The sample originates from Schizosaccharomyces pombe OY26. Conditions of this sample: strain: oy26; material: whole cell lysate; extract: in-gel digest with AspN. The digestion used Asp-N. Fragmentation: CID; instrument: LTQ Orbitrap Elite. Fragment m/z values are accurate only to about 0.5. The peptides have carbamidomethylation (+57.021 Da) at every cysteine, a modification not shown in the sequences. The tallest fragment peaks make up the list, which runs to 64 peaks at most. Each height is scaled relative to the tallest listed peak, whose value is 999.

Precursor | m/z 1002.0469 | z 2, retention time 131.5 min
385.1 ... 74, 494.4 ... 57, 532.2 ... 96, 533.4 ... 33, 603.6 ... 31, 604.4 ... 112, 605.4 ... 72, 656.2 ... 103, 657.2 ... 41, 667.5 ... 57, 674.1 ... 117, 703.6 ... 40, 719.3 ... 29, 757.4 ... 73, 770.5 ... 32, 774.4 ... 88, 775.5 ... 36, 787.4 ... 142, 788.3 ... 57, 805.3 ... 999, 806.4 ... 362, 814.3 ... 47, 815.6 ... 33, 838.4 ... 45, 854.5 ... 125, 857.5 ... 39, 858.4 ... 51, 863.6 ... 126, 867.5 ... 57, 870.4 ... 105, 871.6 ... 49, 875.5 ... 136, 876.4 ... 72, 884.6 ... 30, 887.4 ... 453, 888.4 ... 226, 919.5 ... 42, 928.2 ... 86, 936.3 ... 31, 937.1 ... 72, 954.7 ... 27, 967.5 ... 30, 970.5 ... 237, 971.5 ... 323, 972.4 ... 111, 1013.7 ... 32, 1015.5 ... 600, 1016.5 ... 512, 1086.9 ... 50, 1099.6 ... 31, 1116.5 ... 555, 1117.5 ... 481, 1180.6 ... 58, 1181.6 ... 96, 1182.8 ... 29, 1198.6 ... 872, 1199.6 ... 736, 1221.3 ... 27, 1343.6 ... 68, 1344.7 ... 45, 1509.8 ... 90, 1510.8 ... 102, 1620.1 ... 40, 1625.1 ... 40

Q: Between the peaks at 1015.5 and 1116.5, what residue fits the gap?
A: The gap is 101.0, which matches threonine (T), residue mass 101.0.

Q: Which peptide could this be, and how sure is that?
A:
- (+42.01)-ATAVFKNITPIPDVNTFL, 0.99

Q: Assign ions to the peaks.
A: b(4) = 385.1, b(5) = 532.2, b(5) 13C = 533.4, b(7)-NH3 = 757.4, b(7) = 774.4, b(7) 13C = 775.5, y(7)-H2O = 787.4, y(7) = 805.3, y(7) 13C = 806.4, b(8)-NH3 = 870.4, b(8)-NH3 13C = 871.6, b(8) = 887.4, b(8) 13C = 888.4, b(9)-H2O = 970.5, b(9)-NH3 = 971.5, b(9)-NH3 13C = 972.4, y(9) = 1015.5, y(10) = 1116.5, y(10) 13C = 1117.5, b(11)-H2O = 1180.6, b(11)-NH3 = 1181.6, b(11)-NH3 13C = 1182.8, b(11) = 1198.6, b(11) 13C = 1199.6, y(12) = 1343.6, y(12) 13C = 1344.7, b(14) = 1509.8, b(14) 13C = 1510.8